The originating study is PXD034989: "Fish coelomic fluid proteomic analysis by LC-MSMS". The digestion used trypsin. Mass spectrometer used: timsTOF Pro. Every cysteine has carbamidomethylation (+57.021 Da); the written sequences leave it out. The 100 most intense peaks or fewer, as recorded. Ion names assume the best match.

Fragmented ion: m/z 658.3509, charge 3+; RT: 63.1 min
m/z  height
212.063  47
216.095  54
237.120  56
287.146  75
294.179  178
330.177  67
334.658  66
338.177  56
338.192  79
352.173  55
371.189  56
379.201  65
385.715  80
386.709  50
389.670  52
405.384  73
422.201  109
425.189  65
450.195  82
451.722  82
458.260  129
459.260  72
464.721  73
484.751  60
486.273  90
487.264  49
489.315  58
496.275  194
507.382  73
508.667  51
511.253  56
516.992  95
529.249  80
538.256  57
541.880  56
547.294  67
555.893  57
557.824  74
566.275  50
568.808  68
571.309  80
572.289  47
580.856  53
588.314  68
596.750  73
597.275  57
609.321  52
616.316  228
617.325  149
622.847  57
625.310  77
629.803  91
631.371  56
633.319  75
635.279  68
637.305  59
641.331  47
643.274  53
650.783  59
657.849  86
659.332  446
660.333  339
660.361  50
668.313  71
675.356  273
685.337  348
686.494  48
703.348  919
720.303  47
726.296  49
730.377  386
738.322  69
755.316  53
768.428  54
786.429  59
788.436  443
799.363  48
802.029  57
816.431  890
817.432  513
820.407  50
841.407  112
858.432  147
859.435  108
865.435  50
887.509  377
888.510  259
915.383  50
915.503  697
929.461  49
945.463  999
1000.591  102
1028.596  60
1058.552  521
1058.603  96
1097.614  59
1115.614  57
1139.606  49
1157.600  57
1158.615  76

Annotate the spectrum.
945.463 y8, 703.348 b6, 816.431 b7, 915.503 b8, 1058.552 y9, 817.432 b7 iso1, 788.436 a7, 730.377 y6, 887.509 a8, 685.337 b6-18, 675.356 a6, 888.510 a8 iso1, 616.316 b5, 496.275 y4, 294.179 y2, 617.325 b5 iso1, 858.432 y7, 458.260 b8^2+, 841.407 y7-17, 859.435 y7 iso1, 1000.591 a9, 450.195 int. SQAY, 287.146 b2-17, 464.721 y8-17^2+, 330.177 y5^2+, 1028.596 b9, 1097.614 b10-18, 1115.614 b10, 1157.600 y10, 352.173 b6^2+, 216.095 int. SQ, 1139.606 y10-18, 641.331 y5-18

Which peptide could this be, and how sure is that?
FRPSQSIVISQAYTTFK, 99%

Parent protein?
Alpha-2-macroglobulin-like (LOC113054717, A0A6P6KVE8, Carassius auratus), residues 661 to 677; number of other genes with the same peptide: 1.

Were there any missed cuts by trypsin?
Zero missed sites.

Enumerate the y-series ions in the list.
y2, y4, y5, y6, y7, y8, y9 and y10.

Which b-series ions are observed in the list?
b5, b6, b7, b8, b9 and b10.